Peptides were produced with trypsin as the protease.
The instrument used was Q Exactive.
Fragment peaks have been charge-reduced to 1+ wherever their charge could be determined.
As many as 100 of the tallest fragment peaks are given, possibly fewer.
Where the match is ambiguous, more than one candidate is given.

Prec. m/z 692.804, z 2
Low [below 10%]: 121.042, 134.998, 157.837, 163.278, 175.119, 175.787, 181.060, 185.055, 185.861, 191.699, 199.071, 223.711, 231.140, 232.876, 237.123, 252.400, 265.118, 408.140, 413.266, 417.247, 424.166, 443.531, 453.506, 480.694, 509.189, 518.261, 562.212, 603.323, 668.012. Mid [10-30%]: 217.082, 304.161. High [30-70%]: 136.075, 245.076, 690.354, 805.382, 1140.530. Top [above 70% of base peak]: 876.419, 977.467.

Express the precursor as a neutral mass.
The value is 1383.593 Da, the product of (m/z − 1.00728) and 2.

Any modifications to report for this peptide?
No, nothing to report.

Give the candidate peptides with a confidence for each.
DEYTADSWIER (0.99)

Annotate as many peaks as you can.
immonium Y at 136.08, y1 at 175.12, a2 at 217.08, internal YT-CO at 237.12, b2 at 245.08, internal YT at 265.12, y2 at 304.16, b3 at 408.14, y3 at 417.25, b4 at 509.19, b5-H2O at 562.21, y4 at 603.32, y5 at 690.35, y6 at 805.38, y7 at 876.42, y8 at 977.47, y9 at 1140.53

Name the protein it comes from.
Nitrate reductase [NADH] 2 (NIA2, P11035), residues 97 to 107; it is shared, with other genes numbering 3.